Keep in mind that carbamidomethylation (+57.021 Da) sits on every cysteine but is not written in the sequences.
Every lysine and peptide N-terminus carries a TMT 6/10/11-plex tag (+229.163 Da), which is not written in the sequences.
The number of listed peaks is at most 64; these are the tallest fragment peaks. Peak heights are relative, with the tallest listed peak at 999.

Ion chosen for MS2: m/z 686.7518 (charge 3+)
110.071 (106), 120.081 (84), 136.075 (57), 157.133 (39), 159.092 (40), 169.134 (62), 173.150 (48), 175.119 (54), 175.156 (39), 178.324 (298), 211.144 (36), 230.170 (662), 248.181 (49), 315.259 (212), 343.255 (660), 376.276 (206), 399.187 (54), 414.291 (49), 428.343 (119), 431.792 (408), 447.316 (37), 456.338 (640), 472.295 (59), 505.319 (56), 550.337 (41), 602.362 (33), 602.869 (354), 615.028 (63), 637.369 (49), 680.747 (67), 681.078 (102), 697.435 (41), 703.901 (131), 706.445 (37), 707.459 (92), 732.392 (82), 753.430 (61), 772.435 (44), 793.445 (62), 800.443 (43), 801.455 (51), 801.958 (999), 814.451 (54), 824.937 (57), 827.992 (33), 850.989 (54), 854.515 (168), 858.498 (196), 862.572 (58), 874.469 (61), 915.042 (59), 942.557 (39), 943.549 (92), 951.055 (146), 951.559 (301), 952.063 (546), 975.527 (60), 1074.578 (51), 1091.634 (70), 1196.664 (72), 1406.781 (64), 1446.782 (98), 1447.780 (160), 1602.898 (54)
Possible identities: {"LIPVSDINDKEK": "99%"}
PTMs: only the fixed ones; Mass error: -0.3 ppm; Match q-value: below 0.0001; Protein: Amidophosphoribosyltransferase (PPAT, Q06203); Residues: 211-222; Observed mass: 2057.234 Da
Assigned peaks:
110.071 106 ?
120.081 84 ?
136.075 57 ?
157.133 39 ?
159.092 40 ?
169.134 62 ?
173.150 48 ?
175.119 54 ?
175.156 39 ?
178.324 298 ?
211.144 36 internal IP
230.170 662 intact tag
248.181 49 ?
315.259 212 a1
343.255 660 b1
376.276 206 y1
399.187 54 internal PVSD
414.291 49 ?
428.343 119 a2
431.792 408 y3²⁺
447.316 37 ?
456.338 640 b2
472.295 59 ?
505.319 56 y2
550.337 41 ?
602.362 33 ?
602.869 354 y6²⁺
615.028 63 ?
637.369 49 ?
680.747 67 prec-H2O³⁺
681.078 102 prec-NH3³⁺
697.435 41 ?
703.901 131 y8²⁺
706.445 37 ?
707.459 92 ?
732.392 82 ?
753.430 61 y9²⁺
772.435 44 ?
793.445 62 y10-NH3²⁺
800.443 43 ?
801.455 51 ?
801.958 999 y10²⁺
814.451 54 ?
824.937 57 ?
827.992 33 ?
850.989 54 ?
854.515 168 b6
858.498 196 y11²⁺
862.572 58 y3
874.469 61 ?
915.042 59 ?
942.557 39 ?
943.549 92 ?
951.055 146 ?
951.559 301 ?
952.063 546 ?
975.527 60 ?
1074.578 51 ?
1091.634 70 y5
1196.664 72 b9
1406.781 64 y8
1446.782 98 ?
1447.780 160 ?
1602.898 54 y10

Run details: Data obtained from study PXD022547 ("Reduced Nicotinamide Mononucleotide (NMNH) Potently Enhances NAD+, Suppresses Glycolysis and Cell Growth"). The sample under study is from Homo sapiens. Proteins extracted in 8 M urea, reduced, alkylated, trypsin digested 14 h, TMT sixplex labelled, pooled, desalted, HPLC fractionated; nano-LC-MS/MS on Orbitrap Fusion Lumos in data-dependent acquisition. For digestion, trypsin was used. The instrument in this experiment was Orbitrap Fusion Lumos; ions were fragmented by HCD.